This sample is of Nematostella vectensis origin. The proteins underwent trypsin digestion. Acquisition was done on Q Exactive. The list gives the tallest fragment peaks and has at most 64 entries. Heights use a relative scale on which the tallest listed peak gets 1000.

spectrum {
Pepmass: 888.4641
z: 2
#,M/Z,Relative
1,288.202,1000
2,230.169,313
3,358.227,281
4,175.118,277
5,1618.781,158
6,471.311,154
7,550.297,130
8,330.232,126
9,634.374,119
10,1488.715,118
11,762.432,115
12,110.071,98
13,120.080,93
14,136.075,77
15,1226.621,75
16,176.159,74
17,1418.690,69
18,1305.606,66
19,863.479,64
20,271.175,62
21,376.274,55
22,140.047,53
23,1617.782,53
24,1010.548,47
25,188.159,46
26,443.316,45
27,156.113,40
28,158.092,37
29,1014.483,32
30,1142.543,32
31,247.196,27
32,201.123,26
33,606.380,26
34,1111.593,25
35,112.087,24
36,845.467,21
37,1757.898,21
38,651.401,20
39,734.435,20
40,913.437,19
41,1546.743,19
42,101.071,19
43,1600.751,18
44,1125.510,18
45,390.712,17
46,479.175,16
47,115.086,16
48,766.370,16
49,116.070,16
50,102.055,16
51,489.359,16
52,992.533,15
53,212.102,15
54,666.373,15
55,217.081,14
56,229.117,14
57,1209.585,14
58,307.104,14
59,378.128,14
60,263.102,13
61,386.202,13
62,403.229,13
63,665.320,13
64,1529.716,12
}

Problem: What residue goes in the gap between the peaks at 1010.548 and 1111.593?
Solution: They sit 101.045 apart, and that matches threonine (T) (residue mass 101.048).

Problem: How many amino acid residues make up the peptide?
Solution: Its length is 12 residues.

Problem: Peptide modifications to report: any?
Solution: Yes: a TMT 6/10/11-plex tag on the N-terminus.

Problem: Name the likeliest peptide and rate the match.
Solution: (+229.16)-QLYQTFTDFDIR
Confidence: confident, 99%
Alternatives: nothing close

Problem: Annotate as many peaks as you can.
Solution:
ion	m/z
y1+	175.118
y2+	288.202
y3+	403.229
y4+	550.297
y5+	665.320
y6+	766.370
y7+	913.437
y8+	1014.483
y9+	1142.543
y10+	1305.606
y11+	1418.690
b1+	358.227
b2+	471.311
b3+	634.374
b4+	762.432
b5+	863.479
b6+	1010.548
b7+	1111.593
b8+	1226.621
b10+	1488.715
y1-NH3+	158.092
y2-NH3+	271.175
y3-NH3+	386.202
y9-NH3+	1125.510
b5-H2O+	845.467
b6-H2O+	992.533
b8-NH3+	1209.585
a1+	330.232
a2+	443.316
a3+	606.380
a4+	734.435
internal DI-CO	201.123
internal TD	217.081
internal DI	229.117
internal DF	263.102
internal DFD	378.128
internal TDFD	479.175
immonium Q	101.071
immonium R-NH3	112.087
immonium F	120.080
immonium Y	136.075
intact tag	230.169

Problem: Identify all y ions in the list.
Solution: y1, y2, y3, y4, y5, y6, y7, y8, y9, y10 and y11.

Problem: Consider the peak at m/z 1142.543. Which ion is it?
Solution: m/z 1142.543: y9+, the last 9 residues (QTFTDFDIR), charge 1+.

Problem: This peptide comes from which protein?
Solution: non-specific serine/threonine protein kinase (NEMVEDRAFT_v1g166091, A7S3V6), residues 124 to 135.